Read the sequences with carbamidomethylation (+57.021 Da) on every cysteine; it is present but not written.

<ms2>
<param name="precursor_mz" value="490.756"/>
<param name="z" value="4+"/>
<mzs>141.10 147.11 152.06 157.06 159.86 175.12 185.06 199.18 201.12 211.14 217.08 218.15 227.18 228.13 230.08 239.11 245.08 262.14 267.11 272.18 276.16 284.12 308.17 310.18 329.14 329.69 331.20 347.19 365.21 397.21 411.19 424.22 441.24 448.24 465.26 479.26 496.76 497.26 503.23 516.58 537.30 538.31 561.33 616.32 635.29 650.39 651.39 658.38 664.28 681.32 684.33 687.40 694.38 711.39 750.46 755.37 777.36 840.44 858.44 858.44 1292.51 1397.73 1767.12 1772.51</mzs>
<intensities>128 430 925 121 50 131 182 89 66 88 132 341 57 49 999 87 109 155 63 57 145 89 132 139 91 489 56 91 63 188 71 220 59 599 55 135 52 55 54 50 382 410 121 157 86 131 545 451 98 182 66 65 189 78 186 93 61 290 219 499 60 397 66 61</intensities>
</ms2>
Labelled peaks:
m/z 147.11: y1
m/z 218.15: y2
m/z 347.19: y3
m/z 448.24: y4
m/z 561.33: y5
m/z 658.38: y6
m/z 329.69: y6^2
m/z 267.11: b2
m/z 503.23: b4
m/z 616.32: b5
m/z 365.21: b6^2
m/z 858.44: b7
m/z 479.26: b8^2
m/z 201.12: y2-17
m/z 711.39: b6-18
m/z 840.44: b7-18
m/z 239.11: a2
m/z 441.24: internal EPLT
Assignment: EHVHLIEVTDEPLTEAK (prob. 99%)
Molecular formula: C86H138N22O30 | Intensity explained: 34% | Cleavages seen: 12 of 16 | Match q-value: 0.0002 | Taxon: Caenorhabditis elegans | Order not fixed by the main ion series: E1-H2, V3-H4, T9-E11

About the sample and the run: Organism(s): Caenorhabditis elegans. Experimental condition: material: whole worm lysate, RNA bait pulldown; time: gravid adult; medium: NGM plates with E. coli HB101. Protein digestion was performed with trypsin. The experiment used Q Exactive as its mass spectrometer. Fragment m/z values are singly charged equivalents where a charge could be assigned, and as recorded otherwise.